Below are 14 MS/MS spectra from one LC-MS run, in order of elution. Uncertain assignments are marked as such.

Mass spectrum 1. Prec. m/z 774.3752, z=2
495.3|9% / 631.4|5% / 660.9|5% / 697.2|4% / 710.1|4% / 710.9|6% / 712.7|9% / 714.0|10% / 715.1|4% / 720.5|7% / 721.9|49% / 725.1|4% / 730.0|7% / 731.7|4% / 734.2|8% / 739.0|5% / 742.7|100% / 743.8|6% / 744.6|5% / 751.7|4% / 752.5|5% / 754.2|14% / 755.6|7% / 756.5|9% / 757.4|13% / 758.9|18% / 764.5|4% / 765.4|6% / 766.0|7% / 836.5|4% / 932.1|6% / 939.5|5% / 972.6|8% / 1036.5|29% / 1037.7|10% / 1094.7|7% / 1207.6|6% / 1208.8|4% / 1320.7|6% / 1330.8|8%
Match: KVLGNPSNEEM[Oxidation]N[Deamidated]AK (prob. 45%); else KVLGNPSN[Deamidated]EEM[Oxidation]NAK (prob. 10%); else KVLGNP[Oxidation]SNEEMN[Deamidated]AK (prob. 10%)
Explained peaks under the best match: y9 (1036.5); y11 +GN (1207.6); y12 +L (1320.7); y12++ (660.9); b12 (1330.8); y6-H2O (720.5); b5-NH3 (495.3); y11 isotope (1208.8)

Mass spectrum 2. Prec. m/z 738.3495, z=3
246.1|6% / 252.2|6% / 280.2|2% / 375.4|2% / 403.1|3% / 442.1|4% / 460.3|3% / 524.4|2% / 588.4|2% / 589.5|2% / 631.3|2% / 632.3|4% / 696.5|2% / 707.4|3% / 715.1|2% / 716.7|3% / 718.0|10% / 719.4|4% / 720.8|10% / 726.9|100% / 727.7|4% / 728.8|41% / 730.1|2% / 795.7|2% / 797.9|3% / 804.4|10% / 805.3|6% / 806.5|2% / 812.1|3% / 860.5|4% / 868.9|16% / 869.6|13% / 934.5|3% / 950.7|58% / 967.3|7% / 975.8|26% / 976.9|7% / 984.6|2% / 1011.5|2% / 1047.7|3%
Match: [Carbamidomethyl]-QKYEESQSELESSQKEAR (prob. 55%); else QK[Carbamidomethyl]YEESQSELESSQKEAR (prob. 20%)
Explained peaks under the best match: y2 +AR (246.1); y3 +E (375.4); y4++ +K (252.2); y5 +Q (631.3); y8 +ESS (934.5); y9 +L (1047.7); y9++ (524.4); y11++ +SE (632.3); y14++ +ESQ (804.4); y15++ +E (868.9); y16++ +Y (950.7); b16++ (984.6); y6 or b5-NH3 (718.0); b16-H2O++ or b16-NH3++ (975.8)

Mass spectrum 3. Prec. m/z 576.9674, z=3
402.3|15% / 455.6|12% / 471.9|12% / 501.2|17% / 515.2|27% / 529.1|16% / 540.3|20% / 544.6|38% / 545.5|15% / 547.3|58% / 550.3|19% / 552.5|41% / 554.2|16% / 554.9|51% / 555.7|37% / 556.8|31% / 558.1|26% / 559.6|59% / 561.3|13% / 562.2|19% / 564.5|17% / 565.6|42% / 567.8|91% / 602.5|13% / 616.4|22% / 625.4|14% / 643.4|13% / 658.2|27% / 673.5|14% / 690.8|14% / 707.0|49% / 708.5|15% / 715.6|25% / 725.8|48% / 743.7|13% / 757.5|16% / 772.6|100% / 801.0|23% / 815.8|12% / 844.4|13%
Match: KDGEEIDK[Carbamidomethyl]NQINIR (prob. 10%); else K[Carbamidomethyl]DGEEIDKNQINIR (prob. 10%); else [Carbamidomethyl]-KDGEEIDKNQINIR (prob. 5%); else KDGE[Carbamidomethyl]EIDKNQINIR (prob. 5%)
Explained peaks under the best match: y3 +NIR (402.3); y4 +I (515.2); y5 +Q (643.4); y6 +N (757.5); y7++ +K[Carbamidomethyl] (471.9); y12++ (743.7); y13++ +D (801.0); y5-H2O (625.4)

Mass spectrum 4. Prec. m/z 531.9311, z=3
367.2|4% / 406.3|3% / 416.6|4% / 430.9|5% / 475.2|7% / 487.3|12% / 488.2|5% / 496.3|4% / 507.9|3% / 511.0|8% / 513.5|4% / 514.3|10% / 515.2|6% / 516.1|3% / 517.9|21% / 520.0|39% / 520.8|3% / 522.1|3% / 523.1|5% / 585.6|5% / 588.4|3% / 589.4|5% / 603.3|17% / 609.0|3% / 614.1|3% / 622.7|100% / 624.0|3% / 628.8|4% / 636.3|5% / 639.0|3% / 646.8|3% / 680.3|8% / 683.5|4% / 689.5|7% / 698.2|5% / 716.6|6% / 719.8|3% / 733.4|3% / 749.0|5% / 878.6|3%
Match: EPMTVSSDQMAKLR selected as M+1 (prob. 65%); else VVESM[Oxidation]QSTLDAEIR (prob. 15%)
Explained peaks under the best match: y4 (487.3); y9++ (517.9)

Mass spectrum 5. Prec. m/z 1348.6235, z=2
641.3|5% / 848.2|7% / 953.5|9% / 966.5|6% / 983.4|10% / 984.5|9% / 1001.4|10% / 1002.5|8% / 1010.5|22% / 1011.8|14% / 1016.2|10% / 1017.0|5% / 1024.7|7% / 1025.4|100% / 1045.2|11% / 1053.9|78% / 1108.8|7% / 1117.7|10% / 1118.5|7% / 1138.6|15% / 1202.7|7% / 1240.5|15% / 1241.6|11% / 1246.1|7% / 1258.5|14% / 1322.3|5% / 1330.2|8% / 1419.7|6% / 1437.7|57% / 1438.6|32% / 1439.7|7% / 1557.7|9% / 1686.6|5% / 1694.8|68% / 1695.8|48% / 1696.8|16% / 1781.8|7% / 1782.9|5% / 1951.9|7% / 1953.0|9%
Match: none found

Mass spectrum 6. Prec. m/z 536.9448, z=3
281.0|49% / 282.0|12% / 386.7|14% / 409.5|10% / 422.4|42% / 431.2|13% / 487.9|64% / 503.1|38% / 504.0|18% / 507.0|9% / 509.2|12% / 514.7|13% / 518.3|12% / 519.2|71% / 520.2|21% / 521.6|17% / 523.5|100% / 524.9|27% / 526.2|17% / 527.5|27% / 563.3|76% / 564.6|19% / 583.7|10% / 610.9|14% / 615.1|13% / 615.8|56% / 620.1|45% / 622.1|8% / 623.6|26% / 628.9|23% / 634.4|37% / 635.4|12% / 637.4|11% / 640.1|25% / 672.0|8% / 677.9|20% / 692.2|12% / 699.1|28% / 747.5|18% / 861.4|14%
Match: none found

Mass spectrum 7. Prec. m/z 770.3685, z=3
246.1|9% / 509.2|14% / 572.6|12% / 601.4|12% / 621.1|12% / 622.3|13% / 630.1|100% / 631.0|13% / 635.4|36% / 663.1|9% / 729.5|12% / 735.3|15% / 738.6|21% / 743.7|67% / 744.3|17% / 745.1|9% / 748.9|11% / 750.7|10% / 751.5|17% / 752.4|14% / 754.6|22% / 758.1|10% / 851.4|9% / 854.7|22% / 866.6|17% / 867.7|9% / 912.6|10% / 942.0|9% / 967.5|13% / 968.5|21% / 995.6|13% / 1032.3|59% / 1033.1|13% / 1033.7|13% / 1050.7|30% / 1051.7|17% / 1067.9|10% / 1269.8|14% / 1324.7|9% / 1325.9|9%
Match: LSREDRWAEDQALYAEEAR selected as M+1 (prob. 80%); else LSREDRWAEDQ[Deamidated]ALYAEEAR (prob. 10%)
Source protein: Synemin (Synm, Q70IV5)
Species: Mus musculus
Explained peaks under the best match: y2 +AR (246.1); y6 (738.6); y7 +L (851.4); y9 +QA (1050.7); y14++ (854.7); b5 (601.4); b9++ (572.6); b10++ +D (630.1); b12++ +QA (729.5); b17++ (1032.3); b18++ +A (1067.9); b16++ or y16-H2O++ (967.5); y9 isotope (1051.7)

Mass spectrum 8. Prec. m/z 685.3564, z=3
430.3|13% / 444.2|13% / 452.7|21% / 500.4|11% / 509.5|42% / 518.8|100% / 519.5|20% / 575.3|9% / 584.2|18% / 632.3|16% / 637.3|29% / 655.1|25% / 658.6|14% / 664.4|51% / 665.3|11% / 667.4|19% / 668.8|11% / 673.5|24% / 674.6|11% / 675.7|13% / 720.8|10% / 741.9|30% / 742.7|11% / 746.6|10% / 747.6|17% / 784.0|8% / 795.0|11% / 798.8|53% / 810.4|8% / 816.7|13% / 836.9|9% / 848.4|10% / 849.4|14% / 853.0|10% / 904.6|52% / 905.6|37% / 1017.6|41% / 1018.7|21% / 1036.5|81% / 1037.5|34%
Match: YK[Carboxymethyl]VLNASAIPEGQYIDSK (prob. 35%)
Explained peaks: y7 (810.4); y9 +PE (1036.5); y9++ (518.8); y10++ +I (575.3); y16++ (853.0); y9 isotope (1037.5)

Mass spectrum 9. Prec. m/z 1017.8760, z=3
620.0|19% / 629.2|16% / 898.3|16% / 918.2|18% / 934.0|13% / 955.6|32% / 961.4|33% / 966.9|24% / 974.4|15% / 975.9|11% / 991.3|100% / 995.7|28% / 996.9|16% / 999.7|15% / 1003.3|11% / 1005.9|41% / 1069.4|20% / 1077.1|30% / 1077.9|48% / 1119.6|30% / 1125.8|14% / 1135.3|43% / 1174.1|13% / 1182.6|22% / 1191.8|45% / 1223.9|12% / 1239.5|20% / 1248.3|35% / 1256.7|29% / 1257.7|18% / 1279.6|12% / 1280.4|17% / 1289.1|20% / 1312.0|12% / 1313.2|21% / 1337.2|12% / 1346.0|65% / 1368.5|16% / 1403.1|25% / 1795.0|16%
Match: VAEQELLDASERVQ[Deamidated]LLHTQNTSLINTK (prob. 10%); else VAEQELLDASERVQLLHTQN[Deamidated]TSLINTK (prob. 10%); else VAEQELLDASERVQLLHTQ[Deamidated]NTSLINTK (prob. 5%)
Explained peaks under the best match: y10 (1119.6); y11 +H (1256.7); y11++ (629.2); y16++ (934.0); y19++ +ASE (1077.9); y20++ +D (1135.3); y21++ +L (1191.8); y22++ +L (1248.3); y24+++ +QE (918.2); y25+++ +E (961.4); b17++ (966.9); b23++ (1289.1); b24++ +I (1346.0); b25++ +N (1403.1); b22-H2O++ (1223.9); b23-H2O++ (1280.4); b8 or b16++ (898.3); b24-NH3++ or b24-H2O++ (1337.2); y11 isotope (1257.7)

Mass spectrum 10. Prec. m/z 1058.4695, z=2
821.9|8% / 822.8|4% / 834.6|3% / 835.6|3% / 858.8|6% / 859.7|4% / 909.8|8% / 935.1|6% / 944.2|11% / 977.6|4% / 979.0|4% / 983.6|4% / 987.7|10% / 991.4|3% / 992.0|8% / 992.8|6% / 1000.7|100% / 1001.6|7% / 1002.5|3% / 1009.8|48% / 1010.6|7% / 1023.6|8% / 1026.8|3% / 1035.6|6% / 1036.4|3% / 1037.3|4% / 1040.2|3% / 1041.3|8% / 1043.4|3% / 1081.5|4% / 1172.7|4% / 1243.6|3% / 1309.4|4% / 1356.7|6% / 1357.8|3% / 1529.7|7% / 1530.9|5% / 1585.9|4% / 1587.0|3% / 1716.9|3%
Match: YKAISDELDHALNDMTS[Phospho]I (prob. 90%); else YKAISDELDHALNDMT[Phospho]SI (prob. 5%)
Precursor error: +0.6 ppm
Cleavages seen: 6 of 17
Source protein: Tropomyosin alpha-3 chain (Tpm3, P21107)
Species: Mus musculus
Residues whose order the peaks leave open: Y1-D9, N13-D14, T16-I18
Explained peaks under the best match: y9 (1081.5); b9 (1035.6); b10 +H (1172.7); b11 +A (1243.6); b12 +L (1356.7); b14 +ND (1585.9); b15 +M (1716.9); y9-H3PO4 (983.6); b17-H3PO4++ (944.2); precursor-H3PO4++ (1009.8); b12 isotope (1357.8); b14 isotope (1587.0)

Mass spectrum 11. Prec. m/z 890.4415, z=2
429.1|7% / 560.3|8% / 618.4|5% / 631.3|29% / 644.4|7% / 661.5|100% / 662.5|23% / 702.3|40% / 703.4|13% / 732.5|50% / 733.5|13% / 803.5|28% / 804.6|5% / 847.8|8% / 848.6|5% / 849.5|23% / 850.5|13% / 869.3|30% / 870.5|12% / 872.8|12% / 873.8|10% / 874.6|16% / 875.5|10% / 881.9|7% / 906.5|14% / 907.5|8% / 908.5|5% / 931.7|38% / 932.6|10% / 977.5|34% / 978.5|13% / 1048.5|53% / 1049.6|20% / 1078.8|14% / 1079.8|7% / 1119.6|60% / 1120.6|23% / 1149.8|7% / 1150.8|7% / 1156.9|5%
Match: none found

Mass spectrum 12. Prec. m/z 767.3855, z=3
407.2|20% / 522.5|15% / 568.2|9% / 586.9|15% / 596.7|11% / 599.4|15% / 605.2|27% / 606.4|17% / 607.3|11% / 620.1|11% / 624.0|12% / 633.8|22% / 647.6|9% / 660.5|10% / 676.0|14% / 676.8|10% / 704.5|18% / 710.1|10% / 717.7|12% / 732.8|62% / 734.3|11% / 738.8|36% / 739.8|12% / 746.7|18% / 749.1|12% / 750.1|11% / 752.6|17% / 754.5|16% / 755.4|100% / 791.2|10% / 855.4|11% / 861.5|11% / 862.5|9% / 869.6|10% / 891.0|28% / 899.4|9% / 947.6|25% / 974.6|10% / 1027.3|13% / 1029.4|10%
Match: [Carbamidomethyl]-SPWEQAIGSDPELLEALYPK (prob. 30%)
Explained peaks: y3 +YPK (407.2); y10++ (586.9); b13++ (734.3); b14++ +L (791.2); b15++ +E (855.4); b16++ +A (891.0); b17++ +L (947.6)

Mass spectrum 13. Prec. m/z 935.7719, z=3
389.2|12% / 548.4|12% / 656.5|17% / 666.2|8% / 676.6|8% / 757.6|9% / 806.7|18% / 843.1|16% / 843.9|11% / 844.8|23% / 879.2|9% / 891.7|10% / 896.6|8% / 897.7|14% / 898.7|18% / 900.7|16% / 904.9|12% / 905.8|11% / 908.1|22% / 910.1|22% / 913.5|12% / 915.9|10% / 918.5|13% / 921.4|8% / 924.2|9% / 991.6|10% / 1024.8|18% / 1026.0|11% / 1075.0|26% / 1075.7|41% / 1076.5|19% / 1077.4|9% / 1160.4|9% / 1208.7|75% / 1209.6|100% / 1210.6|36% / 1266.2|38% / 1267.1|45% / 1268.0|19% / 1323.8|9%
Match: unassigned

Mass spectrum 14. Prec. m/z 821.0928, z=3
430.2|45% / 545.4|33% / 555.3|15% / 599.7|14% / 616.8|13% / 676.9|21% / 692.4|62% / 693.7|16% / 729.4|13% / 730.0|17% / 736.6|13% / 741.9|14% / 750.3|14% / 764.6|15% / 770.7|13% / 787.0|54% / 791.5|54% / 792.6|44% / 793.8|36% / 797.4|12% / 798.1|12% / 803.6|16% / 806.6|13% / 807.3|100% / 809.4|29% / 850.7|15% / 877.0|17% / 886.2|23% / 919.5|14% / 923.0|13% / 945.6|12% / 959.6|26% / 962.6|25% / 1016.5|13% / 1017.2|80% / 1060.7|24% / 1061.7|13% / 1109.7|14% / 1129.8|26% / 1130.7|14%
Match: LKGADPEETILNAFK[Carbamyl]VFDPEGK (prob. 40%)
Explained peaks: y4 (430.2); y5 +D (545.4); y6 +F (692.4); y7 +V (791.5); y8 +K[Carbamyl] (962.6); y9 +F (1109.7); b13++ (676.9); b20++ (1129.8)

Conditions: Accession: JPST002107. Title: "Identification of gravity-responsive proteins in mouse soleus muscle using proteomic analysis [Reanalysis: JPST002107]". The origin of the sample is Mus musculus. Digestion: trypsin. Acquisition details: instrument LTQ Orbitrap Elite, fragmentation CID. Fragment m/z values are accurate only to about 0.5.